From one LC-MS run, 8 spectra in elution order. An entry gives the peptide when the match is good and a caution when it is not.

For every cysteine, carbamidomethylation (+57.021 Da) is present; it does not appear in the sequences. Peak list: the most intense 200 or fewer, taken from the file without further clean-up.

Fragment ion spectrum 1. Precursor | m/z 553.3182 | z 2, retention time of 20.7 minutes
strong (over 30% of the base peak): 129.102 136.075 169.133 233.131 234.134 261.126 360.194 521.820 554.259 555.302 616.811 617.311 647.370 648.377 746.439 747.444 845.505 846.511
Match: M[+15.9949]LVVLTNTAK - probable
Annotation: y6 = 647.37 | y7 = 746.44 | y8 = 845.51 | b2 = 261.13 | b3 = 360.19 | y1-H2O = 129.10 | a2 = 233.13 | a2 isotope = 234.13 | y6 isotope = 648.38 | y8 isotope = 846.51

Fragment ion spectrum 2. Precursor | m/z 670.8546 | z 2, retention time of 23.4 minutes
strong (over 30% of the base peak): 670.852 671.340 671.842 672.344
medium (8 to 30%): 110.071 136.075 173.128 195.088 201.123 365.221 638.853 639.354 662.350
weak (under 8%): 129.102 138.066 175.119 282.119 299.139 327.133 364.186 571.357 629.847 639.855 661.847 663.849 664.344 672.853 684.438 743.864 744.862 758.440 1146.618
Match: HGSLM[+15.9949]DLPLSVR - probable
Annotation: y1 = 175.12 | y5 = 571.36 | y6 = 684.44 | y10 = 1146.62 | b2 = 195.09 | b3 = 282.12 | precursor-CH4SO(2+) = 638.85 | precursor-H2O(2+) = 661.85 | precursor(2+) = 670.85 | int. SL-CO = 173.13 | int. SL = 201.12 | imm(H) = 110.07 | precursor-CH4SO(2+) isotope = 639.35 | precursor-CH4SO(2+) 2nd isotope = 639.86

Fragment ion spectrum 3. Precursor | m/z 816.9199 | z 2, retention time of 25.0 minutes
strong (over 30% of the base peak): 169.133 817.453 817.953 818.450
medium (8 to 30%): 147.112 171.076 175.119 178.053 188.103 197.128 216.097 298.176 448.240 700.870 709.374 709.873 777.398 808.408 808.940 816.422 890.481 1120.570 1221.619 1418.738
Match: NTPVTTELTDIETAK - confident
Annotation: y1 = 147.11 | y4 = 448.24 | y7 = 777.40 | y8 = 890.48 | y10 = 1120.57 | y11 = 1221.62 | y13(2+) = 709.37 | b2 = 216.10 | a2 = 188.10 | precursor-NH3(2+) = 808.41 | int. PV-CO = 169.13 | int. PV = 197.13 | int. TPV = 298.18 | y13(2+) isotope = 709.87

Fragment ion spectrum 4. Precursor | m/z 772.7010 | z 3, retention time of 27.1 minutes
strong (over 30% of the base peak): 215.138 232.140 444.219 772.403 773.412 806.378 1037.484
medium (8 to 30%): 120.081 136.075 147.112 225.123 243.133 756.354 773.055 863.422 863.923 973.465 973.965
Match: ELEGYLTDNTHAWTLQPDGR - possible
Annotation: y2 = 232.14 | y4 = 444.22 | y18(2+) = 1037.48 | b2 = 243.13 | b2-H2O = 225.12 | a2 = 215.14 | imm(Y) = 136.08

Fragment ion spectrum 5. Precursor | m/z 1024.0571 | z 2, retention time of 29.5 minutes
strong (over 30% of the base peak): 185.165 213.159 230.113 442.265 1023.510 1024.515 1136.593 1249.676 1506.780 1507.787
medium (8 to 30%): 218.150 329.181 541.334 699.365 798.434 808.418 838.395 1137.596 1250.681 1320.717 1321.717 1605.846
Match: VLTQVDAALINTNYALEAK - probable
Annotation: y2 = 218.15 | y7 = 808.42 | y10 = 1136.59 | y11 = 1249.68 | y12 = 1320.72 | y14 = 1506.78 | y15 = 1605.85 | b2 = 213.16 | b4 = 442.27 | b5 = 541.33 | b8 = 798.43 | y3-H2O = 329.18 | a2 = 185.17 | int. TQ = 230.11 | y10 isotope = 1137.60 | y11 isotope = 1250.68 | y12 isotope = 1321.72 | y14 isotope = 1507.79

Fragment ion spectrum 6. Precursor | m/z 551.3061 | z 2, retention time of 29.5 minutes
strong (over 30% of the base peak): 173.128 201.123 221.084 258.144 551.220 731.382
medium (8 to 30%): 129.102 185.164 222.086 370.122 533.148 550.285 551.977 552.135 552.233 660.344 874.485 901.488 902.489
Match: SLGLAIDWAR - probable
Annotation: y5 = 660.34 | y6 = 731.38 | y8 = 901.49 | b2 = 201.12 | b3 = 258.14 | a2 = 173.13 | y8 isotope = 902.49

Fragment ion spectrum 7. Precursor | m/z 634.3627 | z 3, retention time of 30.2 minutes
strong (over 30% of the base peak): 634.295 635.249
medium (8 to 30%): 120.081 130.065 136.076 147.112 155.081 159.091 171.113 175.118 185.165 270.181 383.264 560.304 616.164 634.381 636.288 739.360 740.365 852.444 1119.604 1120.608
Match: AVVIITGQPGILSGGYDLK - likely; AVVILTGQPGILSGGYDLK - unlikely
Mass alone cannot separate the I and L versions.
Annotation under the best match: y1 = 147.11 | y7 = 739.36 | y8 = 852.44 | y11 = 1119.60 | y11(2+) = 560.30 | b2 = 171.11 | b3 = 270.18 | b4 = 383.26 | int. PG = 155.08 | imm(Y) = 136.08 | y7 isotope = 740.37 | y11 isotope = 1120.61

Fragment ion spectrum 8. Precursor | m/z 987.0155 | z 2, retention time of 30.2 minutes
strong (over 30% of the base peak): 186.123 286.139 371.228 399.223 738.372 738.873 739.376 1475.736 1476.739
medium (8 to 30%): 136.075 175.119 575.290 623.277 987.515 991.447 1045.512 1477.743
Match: DLGLVPYGISFHVGSQQR - probable
Annotation: y1 = 175.12 | y5 = 575.29 | y9 = 1045.51 | y13 = 1475.74 | y13(2+) = 738.37 | b3 = 286.14 | b4 = 399.22 | a4 = 371.23 | imm(Y) = 136.08 | y13(2+) isotope = 738.87 | y13(2+) 2nd isotope = 739.38 | y13 isotope = 1476.74 | y13 2nd isotope = 1477.74

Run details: Conditions of this sample: material: biological traces on historical clothing; extract: SDS-PAGE single band, trypsin digest. Digestion enzyme: trypsin. What were the spectra measured on? Orbitrap Astral.